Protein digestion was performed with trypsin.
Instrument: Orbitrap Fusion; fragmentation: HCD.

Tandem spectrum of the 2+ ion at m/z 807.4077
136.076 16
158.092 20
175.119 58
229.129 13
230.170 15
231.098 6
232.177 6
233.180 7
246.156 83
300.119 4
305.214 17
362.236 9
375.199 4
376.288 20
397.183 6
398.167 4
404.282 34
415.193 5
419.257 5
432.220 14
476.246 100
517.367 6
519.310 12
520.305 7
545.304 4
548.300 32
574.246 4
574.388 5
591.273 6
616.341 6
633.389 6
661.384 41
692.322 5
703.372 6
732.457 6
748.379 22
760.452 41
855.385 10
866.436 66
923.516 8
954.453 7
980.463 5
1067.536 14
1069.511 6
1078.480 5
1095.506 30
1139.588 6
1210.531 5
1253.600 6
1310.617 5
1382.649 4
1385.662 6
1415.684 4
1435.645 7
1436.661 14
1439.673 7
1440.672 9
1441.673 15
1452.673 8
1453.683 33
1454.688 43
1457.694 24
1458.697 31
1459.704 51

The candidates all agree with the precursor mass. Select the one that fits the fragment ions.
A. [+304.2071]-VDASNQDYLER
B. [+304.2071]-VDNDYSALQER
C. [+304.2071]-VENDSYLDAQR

Answer: B, [+304.2071]-VDNDYSALQER. Compare the matched b and y ions: 6 for A, 12 for B and 4 for C.

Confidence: very strong, 99%
Identified fragments: y(1) at 175.119, y(3) at 432.220, y(4) at 545.304, y(5) at 616.341, y(6) at 703.372, y(7) at 866.436, y(9) at 1095.506, y(10) at 1210.531, b(1) at 404.282, b(2) at 519.310, b(4) at 748.379, b(7) at 1069.511, y(1)-17 at 158.092, y(3)-17 at 415.193, y(9)-17 at 1078.480, b(6)-18 at 980.463, a(1) at 376.288, immonium Y at 136.076, whole tag at 305.214
Apparently also in the isolation window: [+304.2071]-GGELVYTDTEAR (2+, m/z 807.92): y(2) at 246.156, y(3) at 375.199, b(2) at 419.257, y(4) at 476.246, b(3) at 548.300, y(5) at 591.273, b(4) at 661.384, y(6) at 692.322, b(5) at 760.452, y(7) at 855.385, b(6) at 923.516, y(8) at 954.453, y(9) at 1067.536, b(8) at 1139.588, y(11) at 1253.600